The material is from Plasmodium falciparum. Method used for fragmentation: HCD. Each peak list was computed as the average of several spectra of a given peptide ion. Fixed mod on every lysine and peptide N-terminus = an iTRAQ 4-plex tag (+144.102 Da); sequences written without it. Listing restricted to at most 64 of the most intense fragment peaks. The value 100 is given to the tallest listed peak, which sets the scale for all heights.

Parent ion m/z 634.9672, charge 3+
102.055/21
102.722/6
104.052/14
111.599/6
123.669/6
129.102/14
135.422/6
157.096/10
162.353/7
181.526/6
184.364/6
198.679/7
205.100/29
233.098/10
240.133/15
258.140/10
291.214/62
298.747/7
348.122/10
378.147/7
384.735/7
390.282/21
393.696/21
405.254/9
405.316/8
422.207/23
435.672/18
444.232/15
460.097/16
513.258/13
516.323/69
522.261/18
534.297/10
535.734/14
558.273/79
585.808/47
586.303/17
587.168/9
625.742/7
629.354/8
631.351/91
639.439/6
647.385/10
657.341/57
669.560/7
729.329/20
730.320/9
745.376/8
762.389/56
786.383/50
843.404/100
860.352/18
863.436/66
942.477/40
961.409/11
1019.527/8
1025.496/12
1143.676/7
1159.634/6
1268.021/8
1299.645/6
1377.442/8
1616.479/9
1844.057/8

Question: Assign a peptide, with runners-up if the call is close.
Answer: NNANVEGVTMDGS[+79.9663]VK (confident)

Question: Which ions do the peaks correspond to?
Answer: [(843.404, "b7+"), (631.351, "y5-H3PO4+"), (558.273, "b4+"), (516.323, "y4-H3PO4+"), (863.436, "y7-H3PO4+"), (291.214, "y1+"), (657.341, "b5+"), (762.389, "y6-H3PO4+"), (786.383, "b6+"), (942.477, "b8+"), (205.100, "internal TM-CO"), (102.055, "Imm-E"), (390.282, "y2+"), (729.329, "y5+"), (240.133, "internal GVT-H2O"), (444.232, "b3+"), (104.052, "Imm-M"), (129.102, "internal GV-CO"), (1025.496, "b9-H2O+"), (961.409, "y7+"), (258.140, "internal GVT"), (348.122, "internal TMD"), (233.098, "internal TM"), (157.096, "internal GV"), (629.354, "a5+"), (1019.527, "y9-H3PO4+")]